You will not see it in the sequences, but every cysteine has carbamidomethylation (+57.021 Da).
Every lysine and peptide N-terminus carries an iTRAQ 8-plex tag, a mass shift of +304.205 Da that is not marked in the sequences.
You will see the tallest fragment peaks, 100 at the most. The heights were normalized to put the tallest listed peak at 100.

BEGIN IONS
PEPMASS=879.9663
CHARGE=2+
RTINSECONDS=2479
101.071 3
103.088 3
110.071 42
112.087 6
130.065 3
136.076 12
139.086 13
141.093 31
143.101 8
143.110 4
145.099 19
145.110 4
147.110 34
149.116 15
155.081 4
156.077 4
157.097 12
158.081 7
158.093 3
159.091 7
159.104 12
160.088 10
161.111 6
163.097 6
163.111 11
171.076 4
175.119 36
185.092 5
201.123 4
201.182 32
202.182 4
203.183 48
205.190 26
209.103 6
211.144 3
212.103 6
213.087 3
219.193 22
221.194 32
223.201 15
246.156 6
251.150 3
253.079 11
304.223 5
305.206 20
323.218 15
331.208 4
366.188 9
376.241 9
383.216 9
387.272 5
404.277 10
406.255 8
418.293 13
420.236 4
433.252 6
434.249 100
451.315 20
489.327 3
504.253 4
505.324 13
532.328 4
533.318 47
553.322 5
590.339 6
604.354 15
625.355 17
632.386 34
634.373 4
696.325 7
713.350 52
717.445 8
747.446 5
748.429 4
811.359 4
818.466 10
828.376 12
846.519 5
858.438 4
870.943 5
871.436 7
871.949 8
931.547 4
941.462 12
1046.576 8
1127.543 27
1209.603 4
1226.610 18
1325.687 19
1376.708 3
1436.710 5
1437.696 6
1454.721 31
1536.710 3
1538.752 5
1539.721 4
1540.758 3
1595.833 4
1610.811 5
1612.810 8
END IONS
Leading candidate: EVVWIDCGIHAR
Probability correct: 99%
Modified residues: only the fixed ones | Formula: C71[13C]7H123N22[15N]O21S | Error: -0.5 ppm | From protein: Carboxypeptidase A2-like (C7M84_015306, A0A423U9K3) | Protein's organism: Penaeus vannamei | Order not shown by the fragments: G8-I9
Peak assignments:
- Imm-H, 110.071
- Imm-R-NH3, 112.087
- y1-NH3, 158.093
- Imm-W, 159.091
- y1, 175.119
- int. HA, 209.103
- y2, 246.156
- int. IH, 251.150
- y3-NH3, 366.188
- y3, 383.216
- a1, 406.255
- b1, 434.249
- a2, 505.324
- b2, 533.318
- y5, 553.322
- b3, 632.386
- y6-NH3, 696.325
- y6, 713.350
- y7-NH3, 811.359
- b4, 818.466
- y7, 828.376
- b5, 931.547
- y8, 941.462
- b6, 1046.576
- y9, 1127.543
- y10-NH3, 1209.603
- y10, 1226.610
- y11, 1325.687
- b9, 1376.708

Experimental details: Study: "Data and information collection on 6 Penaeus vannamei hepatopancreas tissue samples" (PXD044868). The origin of the sample is Penaeus vannamei. Sample conditions: material: hepatopancreas; treatment: white spot syndrome virus infection; time: 12 h post infection. Digestion protease: trypsin. Data were collected on Q Exactive HF.